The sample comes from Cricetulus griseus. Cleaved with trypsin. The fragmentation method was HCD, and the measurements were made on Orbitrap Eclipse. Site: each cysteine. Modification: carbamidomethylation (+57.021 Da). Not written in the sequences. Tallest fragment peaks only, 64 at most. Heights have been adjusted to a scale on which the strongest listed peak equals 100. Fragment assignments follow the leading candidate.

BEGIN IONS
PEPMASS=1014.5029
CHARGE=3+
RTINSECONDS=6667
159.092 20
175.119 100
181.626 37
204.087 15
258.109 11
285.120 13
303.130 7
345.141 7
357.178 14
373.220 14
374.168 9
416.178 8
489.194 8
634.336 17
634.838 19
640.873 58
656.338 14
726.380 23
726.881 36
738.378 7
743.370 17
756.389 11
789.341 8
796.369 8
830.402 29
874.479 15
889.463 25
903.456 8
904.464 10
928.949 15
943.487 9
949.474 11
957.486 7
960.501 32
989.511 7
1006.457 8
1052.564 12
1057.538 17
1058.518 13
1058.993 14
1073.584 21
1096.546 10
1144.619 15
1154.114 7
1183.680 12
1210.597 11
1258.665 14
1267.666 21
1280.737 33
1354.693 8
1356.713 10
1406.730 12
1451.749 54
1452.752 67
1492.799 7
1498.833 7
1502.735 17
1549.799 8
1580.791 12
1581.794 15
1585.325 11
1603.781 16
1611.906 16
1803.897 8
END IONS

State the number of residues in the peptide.
Peptide length = 29 residues.

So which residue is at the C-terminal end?
Arginine [R].

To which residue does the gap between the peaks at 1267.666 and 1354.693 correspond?
That is a gap of 87.027, so it matches serine (S) (residue mass 87.032).

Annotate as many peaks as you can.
[(175.119, "y1"), (373.220, "y3"), (656.338, "y6"), (743.370, "y7"), (830.402, "y8"), (943.487, "y9"), (1057.538, "y10"), (1267.666, "y12"), (634.336, "y12^2+"), (1354.693, "y13"), (1451.749, "y14"), (726.380, "y14^2+"), (1580.791, "y15"), (357.178, "b3"), (756.389, "b8"), (903.456, "b9"), (738.378, "b8-18"), (159.092, "imm W"), (634.838, "y12^2+ isotope"), (726.881, "y14^2+ isotope"), (1452.752, "y14 isotope"), (1581.794, "y15 isotope")]

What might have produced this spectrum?
QDLSAAGIFWASDVEPSPLNLSSGPEPTR (very high)
Further peaks fit a co-eluting peptide: SGSAADTQAVADAVTYQLGFHSIELNEPPLVHTAASLFK (4+, m/z 1014.77): b4 303.130, b5 374.168, b6 489.194, b9 789.341, y8 874.479, y11 1183.680, y12 1280.737